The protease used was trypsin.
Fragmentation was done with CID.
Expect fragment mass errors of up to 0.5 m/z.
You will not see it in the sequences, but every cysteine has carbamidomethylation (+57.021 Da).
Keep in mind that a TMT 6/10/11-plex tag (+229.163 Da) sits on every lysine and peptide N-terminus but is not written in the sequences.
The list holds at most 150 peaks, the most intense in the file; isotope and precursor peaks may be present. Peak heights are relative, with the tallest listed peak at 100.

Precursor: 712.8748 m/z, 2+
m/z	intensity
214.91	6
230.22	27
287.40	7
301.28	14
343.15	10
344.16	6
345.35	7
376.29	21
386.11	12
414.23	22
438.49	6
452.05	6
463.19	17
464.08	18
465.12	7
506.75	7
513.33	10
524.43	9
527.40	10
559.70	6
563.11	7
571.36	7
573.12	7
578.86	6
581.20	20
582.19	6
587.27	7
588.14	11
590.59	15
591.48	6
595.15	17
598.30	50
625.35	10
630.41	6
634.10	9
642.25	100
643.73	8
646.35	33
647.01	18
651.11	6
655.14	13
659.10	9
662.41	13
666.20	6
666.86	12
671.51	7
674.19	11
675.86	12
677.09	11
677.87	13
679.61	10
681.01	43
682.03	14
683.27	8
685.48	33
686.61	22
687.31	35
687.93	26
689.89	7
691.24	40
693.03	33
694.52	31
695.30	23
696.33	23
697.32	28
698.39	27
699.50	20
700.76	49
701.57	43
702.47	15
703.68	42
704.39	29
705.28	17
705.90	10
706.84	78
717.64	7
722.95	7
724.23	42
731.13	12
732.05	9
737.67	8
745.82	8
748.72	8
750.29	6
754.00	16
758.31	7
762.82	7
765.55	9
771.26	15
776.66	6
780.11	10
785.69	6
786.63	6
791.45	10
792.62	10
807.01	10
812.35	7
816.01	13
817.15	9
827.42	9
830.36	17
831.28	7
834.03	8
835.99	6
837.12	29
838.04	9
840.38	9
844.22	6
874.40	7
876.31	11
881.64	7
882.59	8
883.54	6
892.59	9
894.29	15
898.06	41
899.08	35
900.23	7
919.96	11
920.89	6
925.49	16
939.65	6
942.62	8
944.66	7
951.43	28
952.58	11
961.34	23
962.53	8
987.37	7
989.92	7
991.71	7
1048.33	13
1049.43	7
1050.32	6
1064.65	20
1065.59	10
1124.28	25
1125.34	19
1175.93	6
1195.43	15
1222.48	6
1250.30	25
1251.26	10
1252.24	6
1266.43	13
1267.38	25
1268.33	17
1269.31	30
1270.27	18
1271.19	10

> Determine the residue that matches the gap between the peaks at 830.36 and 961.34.
gap=130.98; residue=methionine (M); residue mass=131.04

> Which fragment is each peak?
| m/z | ion |
|---|---|
| 301.28 | b1 |
| 464.08 | b2 |
| 465.12 | b2 iso1 |
| 588.14 | y6 |
| 595.15 | b3 |
| 703.68 | precursor-H2O 2+ |
| 724.23 | b4 |
| 812.35 | y8-H2O |
| 830.36 | y8 |
| 831.28 | y8 iso1 |
| 876.31 | b6-H2O |
| 894.29 | b6 |
| 951.43 | b7 |
| 952.58 | b7 iso1 |
| 961.34 | y9 |
| 962.53 | y9 iso1 |
| 1064.65 | b8 |
| 1065.59 | b8 iso1 |
| 1124.28 | y10 |
| 1125.34 | y10 iso1 |
| 1222.48 | a10 |

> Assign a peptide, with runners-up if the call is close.
AYMELGGLGER [99%]

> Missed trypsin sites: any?
None were missed.

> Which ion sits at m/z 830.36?
m/z 830.36 corresponds to y8, i.e. the last 8 residues (ELGGLGER), charge 1+.